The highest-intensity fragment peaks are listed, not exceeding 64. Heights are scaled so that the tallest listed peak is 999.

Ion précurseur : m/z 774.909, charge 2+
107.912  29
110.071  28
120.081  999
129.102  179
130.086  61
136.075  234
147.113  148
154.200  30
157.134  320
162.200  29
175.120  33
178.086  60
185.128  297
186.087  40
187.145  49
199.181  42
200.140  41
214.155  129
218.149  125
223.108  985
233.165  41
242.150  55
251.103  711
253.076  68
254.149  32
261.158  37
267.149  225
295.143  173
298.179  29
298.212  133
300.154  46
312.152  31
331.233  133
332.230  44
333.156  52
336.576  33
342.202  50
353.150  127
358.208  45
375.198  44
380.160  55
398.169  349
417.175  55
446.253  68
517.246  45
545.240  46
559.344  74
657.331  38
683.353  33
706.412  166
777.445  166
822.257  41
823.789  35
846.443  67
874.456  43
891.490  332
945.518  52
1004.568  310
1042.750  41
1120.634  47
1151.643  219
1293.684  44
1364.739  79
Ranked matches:
#1 SYFFINAFLDLAK, probability 99%
Mods: none | Theoretical neutral mass: 1547.8024 Da | Backbone bonds with an ion: 11 of 12 | Source protein: Bleomycin hydrolase (NEMVEDRAFT_v1g86594, A7RM23) | Observed mass: 1547.803 Da | Residues whose order the peaks leave open: S1-Y2
Marked peaks:
120.081,imm. F
129.102,y1-H2O+
130.086,y1-NH3+
136.075,imm. Y
147.113,y1+
157.134,internal LA-CO
185.128,internal LA
186.087,internal NA
200.140,y2-H2O+
218.149,y2+
223.108,a2+
233.165,internal FI-CO
251.103,b2+
261.158,internal FI
267.149,internal FF-CO
295.143,internal FF
300.154,internal DLA
331.233,y3+
333.156,internal NAF
342.202,internal LDL
380.160,b3-H2O+
398.169,b3+
446.253,y4+
517.246,a4+
545.240,b4+
559.344,y5+
706.412,y6+
777.445,y7+
874.456,y8-NH3+
891.490,y8+
1004.568,y9+
1151.643,y10+

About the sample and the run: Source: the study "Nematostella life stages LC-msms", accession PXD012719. Derived from Nematostella vectensis. The study compares proteomes, especially toxin abundances, across life stages of the sea anemone Nematostella vectensis. Unfertilized eggs (4 replicates) were re-run separately from other stages to avoid carry-over of abundant adult toxins, and one adult female sample was re-run for comparability with the earlier dataset. Protein cleavage by trypsin. Spectra were recorded on Q Exactive using HCD fragmentation.